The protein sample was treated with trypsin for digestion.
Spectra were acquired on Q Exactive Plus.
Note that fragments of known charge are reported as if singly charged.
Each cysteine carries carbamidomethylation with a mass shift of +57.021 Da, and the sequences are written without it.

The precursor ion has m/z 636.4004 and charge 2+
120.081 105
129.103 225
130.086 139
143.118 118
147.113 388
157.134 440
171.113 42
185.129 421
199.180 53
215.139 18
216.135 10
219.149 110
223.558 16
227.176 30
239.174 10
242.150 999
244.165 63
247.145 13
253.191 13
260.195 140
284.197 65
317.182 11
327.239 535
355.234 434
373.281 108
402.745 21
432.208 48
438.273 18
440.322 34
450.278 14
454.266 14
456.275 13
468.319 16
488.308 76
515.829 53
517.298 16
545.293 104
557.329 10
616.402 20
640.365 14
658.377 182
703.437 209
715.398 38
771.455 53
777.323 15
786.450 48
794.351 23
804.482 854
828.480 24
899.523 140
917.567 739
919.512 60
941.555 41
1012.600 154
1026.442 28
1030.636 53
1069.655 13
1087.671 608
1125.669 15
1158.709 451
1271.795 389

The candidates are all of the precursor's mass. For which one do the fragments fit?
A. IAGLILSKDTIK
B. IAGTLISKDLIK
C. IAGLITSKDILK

Answer: C

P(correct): 99%
Assigned peaks:
- 129.103: y1-H2O
- 130.086: y1-NH3
- 143.118: internal GL-CO
- 147.113: y1
- 157.134: a2
- 171.113: internal GL
- 185.129: b2
- 199.180: internal LI-CO
- 215.139: internal IT
- 216.135: internal SK
- 227.176: internal LI
- 242.150: b3
- 260.195: y2
- 284.197: internal GLI
- 317.182: internal TSK
- 327.239: a4
- 355.234: b4
- 373.281: y3
- 402.745: y7++
- 432.208: internal TSKD
- 440.322: a5
- 450.278: y8-H2O++
- 468.319: b5
- 488.308: y4
- 515.829: y9++
- 616.402: y5
- 703.437: y6
- 804.482: y7
- 899.523: b9
- 917.567: y8
- 1012.600: b10
- 1069.655: y10-H2O
- 1087.671: y10
- 1158.709: y11
- 1271.795: precursor